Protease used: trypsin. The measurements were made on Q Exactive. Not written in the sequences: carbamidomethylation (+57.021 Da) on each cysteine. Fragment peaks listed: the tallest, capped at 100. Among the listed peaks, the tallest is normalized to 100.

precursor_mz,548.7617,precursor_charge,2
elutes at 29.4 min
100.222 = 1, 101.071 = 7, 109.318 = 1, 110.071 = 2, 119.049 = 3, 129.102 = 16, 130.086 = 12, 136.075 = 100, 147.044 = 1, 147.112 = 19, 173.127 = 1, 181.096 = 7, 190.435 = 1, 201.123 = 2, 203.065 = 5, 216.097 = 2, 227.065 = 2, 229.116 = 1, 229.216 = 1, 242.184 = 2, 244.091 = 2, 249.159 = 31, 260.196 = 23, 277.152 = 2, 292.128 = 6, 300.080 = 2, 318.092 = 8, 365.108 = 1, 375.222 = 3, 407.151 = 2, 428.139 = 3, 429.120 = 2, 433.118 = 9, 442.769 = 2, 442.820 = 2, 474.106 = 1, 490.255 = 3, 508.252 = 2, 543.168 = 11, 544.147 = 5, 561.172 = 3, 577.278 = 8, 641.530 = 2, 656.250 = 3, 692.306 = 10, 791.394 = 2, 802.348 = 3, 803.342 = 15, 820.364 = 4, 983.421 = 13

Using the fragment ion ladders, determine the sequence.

The uncharged mass of the precursor at m/z 548.7617 (2+) is 1095.509 Da.

y ions in order from the C-terminus, measured from water plus a proton (19.018):
y1 147.112: +128.094 = K
y2 260.196: +113.084 = L/I
y3 375.222: +115.026 = D
y4 490.255: +115.033 = D
y5 577.278: +87.023 = S
y6 692.306: +115.028 = D
y7 820.364: +128.058 = Q
y8 983.421: +163.057 = Y
From the final y ion to the full peptide (MH+): 113.10 = L/I

This spectrum was matched to IYQDSDDIK, which has a computed mass of 1095.508 Da. These steps cannot tell L from I.

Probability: 0.99
Annotated peaks: 101.071 -> immonium Q, 129.102 -> y1-H2O, 130.086 -> y1-NH3, 136.075 -> immonium Y, 147.112 -> y1, 201.123 -> internal-DI-CO, 203.065 -> internal-DS, 216.097 -> internal-QD-CO, 229.116 -> internal-DI, 242.184 -> y2-H2O, 244.091 -> internal-QD, 249.159 -> a2, 260.196 -> y2, 277.152 -> b2, 292.128 -> internal-YQ, 300.080 -> internal-DSD-H2O, 318.092 -> internal-DSD, 375.222 -> y3, 407.151 -> internal-YQD, 433.118 -> internal-DSDD, 490.255 -> y4, 577.278 -> y5, 692.306 -> y6, 802.348 -> y7-H2O, 803.342 -> y7-NH3, 820.364 -> y7, 983.421 -> y8